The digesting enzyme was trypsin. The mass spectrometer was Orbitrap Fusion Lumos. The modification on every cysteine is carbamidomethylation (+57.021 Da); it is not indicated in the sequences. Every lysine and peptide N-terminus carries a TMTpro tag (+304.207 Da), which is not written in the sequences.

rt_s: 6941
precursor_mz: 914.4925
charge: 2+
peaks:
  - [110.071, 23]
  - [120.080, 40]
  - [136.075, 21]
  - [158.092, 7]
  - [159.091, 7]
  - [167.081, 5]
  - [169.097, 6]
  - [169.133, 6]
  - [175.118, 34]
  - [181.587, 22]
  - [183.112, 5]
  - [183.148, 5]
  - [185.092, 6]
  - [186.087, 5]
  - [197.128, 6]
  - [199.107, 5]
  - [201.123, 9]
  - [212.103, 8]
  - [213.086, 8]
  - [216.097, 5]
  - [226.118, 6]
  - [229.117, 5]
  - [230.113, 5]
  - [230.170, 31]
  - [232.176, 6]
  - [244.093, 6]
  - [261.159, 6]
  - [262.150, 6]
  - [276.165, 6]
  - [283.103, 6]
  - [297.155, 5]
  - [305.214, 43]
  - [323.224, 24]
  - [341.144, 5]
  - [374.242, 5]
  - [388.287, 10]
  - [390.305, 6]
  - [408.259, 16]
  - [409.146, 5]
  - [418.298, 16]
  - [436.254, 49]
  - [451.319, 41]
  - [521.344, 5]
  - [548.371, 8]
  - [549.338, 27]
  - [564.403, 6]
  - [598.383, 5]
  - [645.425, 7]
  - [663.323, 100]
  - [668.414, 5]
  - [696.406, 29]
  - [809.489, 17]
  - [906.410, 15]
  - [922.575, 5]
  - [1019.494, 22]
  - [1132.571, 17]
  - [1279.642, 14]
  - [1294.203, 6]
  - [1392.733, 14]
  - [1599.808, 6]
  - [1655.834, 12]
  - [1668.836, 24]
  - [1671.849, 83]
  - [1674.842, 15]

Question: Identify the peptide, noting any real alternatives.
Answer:
* MLFLLGADGGCITR (99%)

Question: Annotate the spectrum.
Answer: y1 at 175.118; y2 at 276.165; y6 at 663.323; y9 at 906.410; y10 at 1019.494; y11 at 1132.571; y12 at 1279.642; y13 at 1392.733; b1 at 436.254; b2 at 549.338; b3 at 696.406; b4 at 809.489; b5 at 922.575; y1-NH3 at 158.092; a1 at 408.259; a2 at 521.344; a3 at 668.414; int GAD at 244.093; int LF at 261.159; int LFL at 374.242; imm F at 120.080; cleaved tag at 305.214

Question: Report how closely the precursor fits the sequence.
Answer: From the calculated m/z, 914.4927, an error of -0.2 ppm follows.

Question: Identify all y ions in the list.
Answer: y1, y2, y6, y9, y10, y11, y12 and y13.